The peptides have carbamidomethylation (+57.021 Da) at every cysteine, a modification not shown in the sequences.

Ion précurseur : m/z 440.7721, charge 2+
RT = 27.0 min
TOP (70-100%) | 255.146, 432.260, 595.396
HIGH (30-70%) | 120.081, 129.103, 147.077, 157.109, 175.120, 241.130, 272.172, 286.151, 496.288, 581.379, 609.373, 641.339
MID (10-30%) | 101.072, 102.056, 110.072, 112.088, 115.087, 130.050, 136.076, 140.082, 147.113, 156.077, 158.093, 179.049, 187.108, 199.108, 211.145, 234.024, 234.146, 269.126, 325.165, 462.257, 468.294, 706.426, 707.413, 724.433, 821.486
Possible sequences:
#1 REPIIPR, 98%
Chemical formula: C39H69N13O10
Mass error: +0.7 ppm
Share of listed intensity explained: 59%
Bond coverage: 5 of 6
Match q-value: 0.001
Order taken from the database: P3-I4
Fragment ions:
102.056  Imm-E
112.088  Imm-R-NH3
157.109  y1-H2O
158.093  y1-NH3
175.120  y1
211.145  int(PI)
255.146  y2-NH3
269.126  b2-NH3
272.172  y2
286.151  b2
432.260  precursor-NH3++
468.294  a4
496.288  b4
581.379  a5
595.396  y5
609.373  b5
706.426  b6
707.413  y6-NH3
724.433  y6

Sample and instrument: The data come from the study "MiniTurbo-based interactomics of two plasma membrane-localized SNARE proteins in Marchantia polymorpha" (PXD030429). The origin of the sample is Marchantia polymorpha. Digestion was done with trypsin. Instrument = Q Exactive; fragmentation = HCD.